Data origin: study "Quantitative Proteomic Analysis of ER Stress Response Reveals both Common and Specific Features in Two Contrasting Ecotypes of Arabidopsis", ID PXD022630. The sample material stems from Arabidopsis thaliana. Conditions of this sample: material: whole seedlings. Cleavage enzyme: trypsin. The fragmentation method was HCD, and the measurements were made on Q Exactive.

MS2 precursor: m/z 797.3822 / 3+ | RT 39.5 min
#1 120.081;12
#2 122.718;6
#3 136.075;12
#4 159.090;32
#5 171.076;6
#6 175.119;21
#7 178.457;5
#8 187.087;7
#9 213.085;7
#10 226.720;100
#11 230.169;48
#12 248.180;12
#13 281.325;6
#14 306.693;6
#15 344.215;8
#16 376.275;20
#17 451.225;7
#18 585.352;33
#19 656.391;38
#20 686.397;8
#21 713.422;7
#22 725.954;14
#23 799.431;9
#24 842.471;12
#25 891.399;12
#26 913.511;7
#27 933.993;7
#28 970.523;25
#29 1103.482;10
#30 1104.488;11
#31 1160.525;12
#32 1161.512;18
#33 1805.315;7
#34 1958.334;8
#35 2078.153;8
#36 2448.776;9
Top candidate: (tmt)-NLQAWAGLM(ox)GPDYNYFER - firm
Formula: C106[13C]4H157N26[15N]O31S | Precursor error: -4.9 ppm | Bond coverage: 10 of 17 | Organism: Arabidopsis thaliana | Observed mass: 2389.125 Da
Labelled peaks:
230.169	tag ion
656.391	b4
585.352	b3
159.090	W immonium
970.523	b7
175.119	y1
136.075	Y immonium
842.471	b5
891.399	y6
120.081	F immonium
1104.488	y8 isotope
1103.482	y8
344.215	b1
913.511	b6
451.225	y3
213.085	internal PD